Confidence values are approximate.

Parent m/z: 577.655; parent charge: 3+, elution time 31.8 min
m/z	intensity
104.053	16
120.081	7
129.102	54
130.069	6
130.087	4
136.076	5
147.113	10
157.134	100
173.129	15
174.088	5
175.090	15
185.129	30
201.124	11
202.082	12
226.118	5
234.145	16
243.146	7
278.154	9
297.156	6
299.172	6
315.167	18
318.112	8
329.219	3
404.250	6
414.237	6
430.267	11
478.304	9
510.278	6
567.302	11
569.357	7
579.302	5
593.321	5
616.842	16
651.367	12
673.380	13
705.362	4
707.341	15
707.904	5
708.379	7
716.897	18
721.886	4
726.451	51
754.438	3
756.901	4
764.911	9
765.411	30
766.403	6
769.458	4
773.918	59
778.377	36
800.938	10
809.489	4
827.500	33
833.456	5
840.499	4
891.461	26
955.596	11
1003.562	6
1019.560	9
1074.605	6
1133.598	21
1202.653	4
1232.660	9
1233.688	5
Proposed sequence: AINSLVNKLAEC[Propionamide]GLSK - 75%; or none of these - 25%
Peak identities: 157.134 -> a2; 773.918 -> y14++; 129.102 -> y1-H2O; 778.377 -> y7; 185.129 -> b2; 765.411 -> y14-NH3++; 891.461 -> y8; 1133.598 -> y10; 716.897 -> y13++; 315.167 -> internal-INS; 616.842 -> y11++; 234.145 -> y2; 173.129 -> internal-SL-CO; 707.341 -> y6; 673.380 -> y12++; 202.082 -> internal-NS; 567.302 -> y10++; 201.124 -> internal-SL; 147.113 -> y1; 1232.660 -> y11; 1019.560 -> y9; 764.911 -> y14-H2O++; 708.379 -> y13-NH3++; 243.146 -> internal-NK; 510.278 -> y9++; 297.156 -> internal-INS-H2O; 404.250 -> y4; 299.172 -> b3; 414.237 -> internal-NSLV; 174.088 -> internal-NS-CO; 130.087 -> y1-NH3; 840.499 -> b8; 329.219 -> y3-H2O

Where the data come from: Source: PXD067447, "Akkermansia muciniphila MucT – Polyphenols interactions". Organism: Akkermansia muciniphila ATCC BAA-835. The sample: strain: MucT (ATCC BAA-835); material: cells; medium: basal medium; treatment: vehicle control; time: 12 h. Cleaved with trypsin. Fragmentation was carried out by HCD, with Orbitrap Exploris 480 as the instrument.